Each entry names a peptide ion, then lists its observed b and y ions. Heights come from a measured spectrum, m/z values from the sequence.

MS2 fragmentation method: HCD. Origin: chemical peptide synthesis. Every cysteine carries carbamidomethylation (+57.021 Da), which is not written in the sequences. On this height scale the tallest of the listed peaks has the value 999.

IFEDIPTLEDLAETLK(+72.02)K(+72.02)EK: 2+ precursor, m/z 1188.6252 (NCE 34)
261.1598; 999 <b2> | 390.2024; 195 <b3> | 476.2715; 388 <y3> | 505.2293; 869 <b4> | 676.3876; 384 <y4> | 789.4716; 290 <y5> | 890.5193; 424 <y6> | 1019.5619; 333 <y7> | 1090.5990; 311 <y8> | 1203.6831; 249 <y9>
1318.7101; 216 <y10> | 1447.7527; 245 <y11> | 1560.8367; 100 <y12> | 1758.9371; 821 <y14>

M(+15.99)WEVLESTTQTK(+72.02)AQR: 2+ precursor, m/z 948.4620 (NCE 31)
175.1190; 999 <y1> | 303.1775; 107 <y2> | 334.1220; 706 <b2> | 374.2146; 191 <y3> | 463.1646; 791 <b3> | 503.2698; 8 <y8²⁺> | 562.2330; 137 <b4> | 574.3307; 120 <y4> | 675.3171; 39 <b5> | 675.3784; 77 <y5>
717.3834; 134 <y12²⁺> | 797.3769; 56 <b13²⁺> | 803.4370; 76 <y6> | 804.3597; 114 <b6> | 861.4062; 239 <b14²⁺> | 891.3917; 65 <b7> | 904.4847; 230 <y7> | 1005.5323; 398 <y8> | 1092.5643; 351 <y9> | 1093.4871; 571 <b9>
1221.6069; 396 <y10> | 1334.6910; 485 <y11> | 1433.7594; 284 <y12> | 1562.8020; 86 <y13>

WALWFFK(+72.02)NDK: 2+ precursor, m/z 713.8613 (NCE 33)
147.1128; 59 <y1> | 258.1237; 999 <b2> | 262.1397; 88 <y2> | 371.2078; 307 <b3> | 376.1827; 305 <y3> | 557.2871; 33 <b4> | 576.2988; 351 <y4> | 704.3555; 36 <b5> | 723.3672; 474 <y5> | 870.4356; 778 <y6>
1056.5149; 478 <y7> | 1169.5990; 289 <y8> | 1240.6361; 168 <y9> | 1280.6099; 12 <b9>

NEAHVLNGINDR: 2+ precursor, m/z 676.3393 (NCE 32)
175.1190; 537 <y1> | 244.0928; 424 <b2> | 315.1299; 999 <b3> | 401.2143; 35 <y7²⁺> | 404.1888; 22 <y3> | 418.2065; 9 <b8²⁺> | 452.1888; 311 <b4> | 474.7485; 9 <b9²⁺> | 519.2780; 139 <y9²⁺> | 551.2573; 192 <b5>
554.7965; 109 <y10²⁺> | 574.2944; 147 <y5> | 664.3413; 63 <b6> | 688.3373; 162 <y6> | 778.3842; 8 <b7> | 801.4213; 608 <y7> | 835.4057; 29 <b8> | 900.4897; 396 <y8> | 948.4897; 11 <b9> | 1037.5487; 246 <y9>
1108.5858; 88 <y10> | 1177.5596; 10 <b11>

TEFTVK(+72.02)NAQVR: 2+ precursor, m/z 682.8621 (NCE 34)
175.1190; 242 <y1> | 231.0975; 677 <b2> | 274.1874; 80 <y2> | 378.1660; 103 <b3> | 394.2247; 28 <y6²⁺> | 402.2459; 105 <y3> | 443.7589; 42 <y7²⁺> | 473.2831; 142 <y4> | 479.2137; 64 <b4> | 567.8170; 14 <y9²⁺>
578.2820; 10 <b5> | 587.3260; 500 <y5> | 787.4421; 999 <y6> | 886.5105; 580 <y7> | 987.5582; 657 <y8> | 1134.6266; 496 <y9>

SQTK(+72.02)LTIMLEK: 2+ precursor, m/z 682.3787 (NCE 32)
147.1128; 345 <y1> | 216.0979; 999 <b2> | 276.1554; 239 <y2> | 317.1456; 156 <b3> | 366.2003; 25 <b6²⁺> | 389.2395; 288 <y3> | 517.2617; 74 <b4> | 520.2800; 398 <y4> | 524.3096; 94 <y8²⁺> | 544.8046; 23 <b9²⁺>
574.8334; 58 <y9²⁺> | 609.3259; 16 <b10²⁺> | 633.3640; 209 <y5> | 638.8627; 9 <y10²⁺> | 731.3934; 75 <b6> | 734.4117; 566 <y6> | 844.4775; 3 <b7> | 847.4957; 630 <y7> | 975.5179; 31 <b8> | 1047.6118; 376 <y8>
1148.6595; 567 <y9> | 1217.6447; 4 <b10>

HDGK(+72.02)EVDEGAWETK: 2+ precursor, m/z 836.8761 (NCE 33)
147.1128; 265 <y1> | 248.1605; 786 <y2> | 253.0931; 996 <b2> | 310.1146; 106 <b3> | 377.2031; 261 <y3> | 510.2307; 377 <b4> | 520.2200; 72 <b9²⁺> | 563.2824; 277 <y4> | 634.3195; 77 <y5> | 639.2733; 310 <b5>
648.7782; 68 <b11²⁺> | 691.3409; 230 <y6> | 738.3417; 283 <b6> | 820.3835; 601 <y7> | 853.3687; 411 <b7> | 935.4105; 342 <y8> | 982.4113; 189 <b8> | 1034.4789; 215 <y9> | 1039.4327; 232 <b9> | 1110.4698; 999 <b10>
1163.5215; 242 <y10> | 1296.5491; 331 <b11> | 1363.6376; 80 <y11> | 1420.6591; 391 <y12> | 1425.5917; 314 <b12> | 1526.6394; 105 <b13> | 1535.6860; 329 <y13>

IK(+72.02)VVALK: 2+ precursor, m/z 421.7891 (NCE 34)
147.1128; 999 <y1> | 260.1969; 408 <y2> | 314.2074; 908 <b2> | 331.2340; 556 <y3> | 413.2758; 484 <b3> | 430.3024; 426 <y4> | 512.3442; 108 <b4> | 529.3708; 958 <y5> | 583.3813; 94 <b5> | 729.4869; 803 <y6>

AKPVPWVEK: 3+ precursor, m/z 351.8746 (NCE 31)
147.1128; 937 <y1> | 188.1155; 89 <y3²⁺> | 200.1394; 611 <b2> | 247.1603; 44 <b5²⁺> | 276.1554; 512 <y2> | 297.1921; 188 <b3> | 329.6816; 477 <y5²⁺> | 340.2000; 92 <b6²⁺> | 375.2238; 999 <y3> | 396.2605; 476 <b4>
427.7422; 34 <y7²⁺> | 493.3133; 234 <b5> | 561.3031; 907 <y4> | 658.3559; 366 <y5> | 679.3926; 65 <b6> | 854.4771; 22 <y7>

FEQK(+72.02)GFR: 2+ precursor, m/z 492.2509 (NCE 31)
175.1190; 207 <y1> | 277.1183; 366 <b2> | 290.1661; 19 <y4²⁺> | 322.1874; 93 <y2> | 354.1954; 82 <y5²⁺> | 379.2088; 585 <y3> | 405.1768; 100 <b3> | 418.7167; 22 <y6²⁺> | 579.3250; 450 <y4> | 605.2930; 20 <b4>
662.3144; 5 <b5> | 707.3835; 999 <y5> | 809.3828; 4 <b6> | 836.4261; 419 <y6>

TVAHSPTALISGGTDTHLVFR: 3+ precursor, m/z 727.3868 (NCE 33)
175.1190; 161 <y1> | 201.1234; 159 <b2> | 272.1605; 18 <b3> | 322.1874; 134 <y2> | 336.2030; 52 <y5²⁺> | 347.6796; 21 <b7²⁺> | 383.1981; 56 <b8²⁺> | 386.7269; 69 <y6²⁺> | 409.2194; 127 <b4> | 421.2558; 136 <y3>
439.7402; 62 <b9²⁺> | 444.2403; 23 <y7²⁺> | 494.7642; 54 <y8²⁺> | 496.2514; 273 <b5> | 523.2749; 47 <y9²⁺> | 534.3398; 163 <y4> | 539.7982; 16 <b11²⁺> | 551.7856; 73 <y10²⁺> | 595.3016; 239 <y11²⁺> | 651.8437; 48 <y12²⁺>
671.3987; 129 <y5> | 694.3519; 35 <b7> | 765.3890; 383 <b8> | 772.4464; 254 <y6> | 842.9545; 98 <y16²⁺> | 878.4730; 499 <b9> | 886.4705; 49 <y17²⁺> | 887.4734; 141 <y7> | 988.5211; 87 <y8> | 990.5185; 29 <y19²⁺>
991.5571; 89 <b10> | 1040.0527; 51 <y20²⁺> | 1045.5425; 178 <y9> | 1102.5640; 419 <y10> | 1189.5961; 999 <y11> | 1192.6321; 37 <b13> | 1302.6801; 236 <y12> | 1408.7067; 26 <b15> | 1415.7642; 38 <y13> | 1486.8013; 17 <y14>

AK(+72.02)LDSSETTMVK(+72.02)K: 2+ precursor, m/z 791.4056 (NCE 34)
147.1128; 127 <y1> | 272.1605; 999 <b2> | 347.2289; 456 <y2> | 385.2445; 139 <b3> | 446.2973; 200 <y3> | 500.2715; 38 <b4> | 577.3378; 155 <y4> | 678.3855; 121 <y5> | 779.4332; 128 <y6> | 908.4758; 86 <y7>
995.5078; 195 <y8> | 1082.5398; 281 <y9> | 1197.5668; 517 <y10> | 1310.6508; 612 <y11>

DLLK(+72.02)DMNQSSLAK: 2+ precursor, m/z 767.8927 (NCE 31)
147.1128; 351 <y1> | 218.1499; 165 <y2> | 229.1183; 999 <b2> | 317.1819; 124 <y6²⁺> | 331.2340; 68 <y3> | 342.2024; 360 <b3> | 418.2660; 112 <y4> | 497.2371; 104 <y9²⁺> | 505.2980; 140 <y5> | 542.3184; 64 <b4>
597.2952; 51 <y10²⁺> | 602.7794; 12 <b10²⁺> | 653.8372; 54 <y11²⁺> | 657.3454; 77 <b5> | 694.8400; 21 <b12²⁺> | 747.3995; 216 <y7> | 788.3859; 14 <b6> | 878.4400; 192 <y8> | 902.4288; 4 <b7> | 993.4670; 639 <y9>
1030.4874; 53 <b8> | 1193.5830; 431 <y10> | 1204.5514; 16 <b10> | 1306.6671; 62 <y11> | 1317.6355; 3 <b11>